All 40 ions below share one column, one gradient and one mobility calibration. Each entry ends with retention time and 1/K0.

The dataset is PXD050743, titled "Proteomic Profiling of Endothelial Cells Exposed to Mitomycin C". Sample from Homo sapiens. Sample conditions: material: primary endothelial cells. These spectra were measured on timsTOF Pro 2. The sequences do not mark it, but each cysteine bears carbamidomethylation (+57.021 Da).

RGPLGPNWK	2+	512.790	14.2	0.846
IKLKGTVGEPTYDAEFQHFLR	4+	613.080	37.2	0.910
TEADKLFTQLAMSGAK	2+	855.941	40.7	1.144
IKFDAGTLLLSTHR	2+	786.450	38.4	1.097
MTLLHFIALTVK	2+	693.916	57.1	1.023
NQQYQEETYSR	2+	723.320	8.4	0.971
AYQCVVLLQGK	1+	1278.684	28.7	1.548
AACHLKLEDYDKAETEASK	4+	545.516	14.0	0.843
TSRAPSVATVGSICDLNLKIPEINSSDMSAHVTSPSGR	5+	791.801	49.2	1.031
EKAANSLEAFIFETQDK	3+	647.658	47.2	0.903
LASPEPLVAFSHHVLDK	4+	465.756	43.3	0.786
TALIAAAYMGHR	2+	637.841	26.0	0.998
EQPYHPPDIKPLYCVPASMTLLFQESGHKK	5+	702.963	52.9	0.994
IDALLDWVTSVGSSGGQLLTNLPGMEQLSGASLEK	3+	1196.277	64.0	1.209
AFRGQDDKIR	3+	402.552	7.0	0.730
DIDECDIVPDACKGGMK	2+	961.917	25.3	1.104
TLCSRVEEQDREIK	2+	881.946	29.6	1.105
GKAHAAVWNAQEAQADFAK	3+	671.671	19.8	0.869
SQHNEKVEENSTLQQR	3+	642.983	6.8	0.849
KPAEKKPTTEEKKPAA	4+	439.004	5.2	0.786
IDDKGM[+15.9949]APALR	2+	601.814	10.5	0.915
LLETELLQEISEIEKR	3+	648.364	58.9	0.893
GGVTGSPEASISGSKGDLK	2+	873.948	14.8	1.136
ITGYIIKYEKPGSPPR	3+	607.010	20.6	0.875
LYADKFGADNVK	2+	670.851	16.4	0.987
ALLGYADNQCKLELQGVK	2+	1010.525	34.3	1.223
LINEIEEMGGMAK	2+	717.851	37.0	0.983
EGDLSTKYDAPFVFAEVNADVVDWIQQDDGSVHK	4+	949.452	61.3	1.104
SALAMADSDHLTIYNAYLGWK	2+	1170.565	52.7	1.299
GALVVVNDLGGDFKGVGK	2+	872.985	42.5	1.135
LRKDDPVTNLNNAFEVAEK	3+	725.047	32.0	0.861
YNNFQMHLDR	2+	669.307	19.5	0.926
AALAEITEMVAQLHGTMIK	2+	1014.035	60.3	1.266
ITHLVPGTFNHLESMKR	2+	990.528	24.6	1.230
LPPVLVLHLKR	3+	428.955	35.1	0.746
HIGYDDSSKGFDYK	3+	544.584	14.9	0.851
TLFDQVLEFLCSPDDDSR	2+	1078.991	63.5	1.164
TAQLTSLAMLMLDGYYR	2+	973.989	61.9	1.233
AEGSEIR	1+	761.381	7.6	1.083
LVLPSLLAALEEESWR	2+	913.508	63.2	1.127